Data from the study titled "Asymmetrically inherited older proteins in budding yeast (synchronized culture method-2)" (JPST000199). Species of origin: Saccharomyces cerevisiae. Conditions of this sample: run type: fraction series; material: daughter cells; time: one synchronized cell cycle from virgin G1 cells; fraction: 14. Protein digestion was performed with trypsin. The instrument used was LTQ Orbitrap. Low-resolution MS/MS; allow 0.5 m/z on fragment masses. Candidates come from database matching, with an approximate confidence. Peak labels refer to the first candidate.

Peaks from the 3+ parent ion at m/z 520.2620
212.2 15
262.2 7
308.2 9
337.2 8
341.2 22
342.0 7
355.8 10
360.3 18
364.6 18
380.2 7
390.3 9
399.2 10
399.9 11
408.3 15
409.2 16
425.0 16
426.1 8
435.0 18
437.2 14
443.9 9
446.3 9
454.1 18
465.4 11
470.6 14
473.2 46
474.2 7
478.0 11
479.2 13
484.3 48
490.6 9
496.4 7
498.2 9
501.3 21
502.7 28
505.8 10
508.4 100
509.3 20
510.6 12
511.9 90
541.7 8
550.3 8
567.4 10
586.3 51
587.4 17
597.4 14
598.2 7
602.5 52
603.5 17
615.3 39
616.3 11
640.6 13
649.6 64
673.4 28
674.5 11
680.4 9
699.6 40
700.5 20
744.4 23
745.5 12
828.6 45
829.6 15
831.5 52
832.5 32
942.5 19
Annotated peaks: [(446.3, "y3 +WLK"), (602.5, "y5 +GV"), (673.4, "y6 +A"), (337.2, "y6++"), (744.4, "y7 +A"), (831.5, "y8 +S"), (473.2, "y9++ +I"), (649.6, "y12++ +TDH"), (699.6, "y13++ +T"), (262.2, "b2 +C(+57.02)T"), (615.3, "b5 +TDH"), (308.2, "b5++"), (364.6, "b6++ +I"), (408.3, "b7++ +S"), (443.9, "b8++ +A"), (479.2, "b9++ +A"), (603.5, "y5 M+1"), (616.3, "b5 M+1"), (674.5, "y6 M+1"), (745.5, "y7 M+1"), (832.5, "y8 M+1")]
Potential peptides:
  C(+57.02)TTDHISAAGVWLK (99%)
Modified residues: carbamidomethylation on C1
Elemental formula: C68H107N19O21S
Theoretical neutral mass: 1557.7610 Da
Mass error: +2.1 ppm
Matched intensity: 38%
Backbone bonds with an ion: 8 of 13
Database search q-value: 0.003
Measured neutral mass: 1557.764 Da